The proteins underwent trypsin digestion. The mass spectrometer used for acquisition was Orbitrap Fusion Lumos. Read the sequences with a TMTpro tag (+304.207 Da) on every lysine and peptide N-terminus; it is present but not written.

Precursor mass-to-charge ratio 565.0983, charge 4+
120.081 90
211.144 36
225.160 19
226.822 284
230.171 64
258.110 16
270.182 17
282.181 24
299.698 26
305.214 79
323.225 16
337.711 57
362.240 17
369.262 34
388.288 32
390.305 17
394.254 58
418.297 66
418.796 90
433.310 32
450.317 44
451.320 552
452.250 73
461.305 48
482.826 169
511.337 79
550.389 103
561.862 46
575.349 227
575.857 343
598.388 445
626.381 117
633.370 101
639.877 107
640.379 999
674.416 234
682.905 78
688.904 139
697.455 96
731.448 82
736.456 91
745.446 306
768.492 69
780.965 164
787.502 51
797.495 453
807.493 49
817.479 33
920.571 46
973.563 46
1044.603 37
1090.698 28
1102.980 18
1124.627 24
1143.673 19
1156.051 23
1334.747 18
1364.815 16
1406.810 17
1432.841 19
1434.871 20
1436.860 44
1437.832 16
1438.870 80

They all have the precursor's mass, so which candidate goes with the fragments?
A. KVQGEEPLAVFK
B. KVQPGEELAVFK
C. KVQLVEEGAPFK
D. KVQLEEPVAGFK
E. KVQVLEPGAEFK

Answer A: KVQGEEPLAVFK. Ion matches (b and y): 14 for A, 11 for B, 7 for C, 7 for D and 6 for E.

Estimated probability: 99%
Fragment matches:
  640.379 b6²⁺
  451.320 y1
  598.388 y2
  575.857 b5²⁺
  745.446 b8²⁺
  482.826 b3²⁺
  780.965 b9²⁺
  688.904 b7²⁺
  697.455 y3
  418.796 b2²⁺
  120.081 imm(F)
  305.214 whole tag
  511.337 b4²⁺
  768.492 y4
  211.144 internal PL
  369.262 b1²⁺
  433.310 y1-H2O
  299.698 y2²⁺
  282.181 internal PLA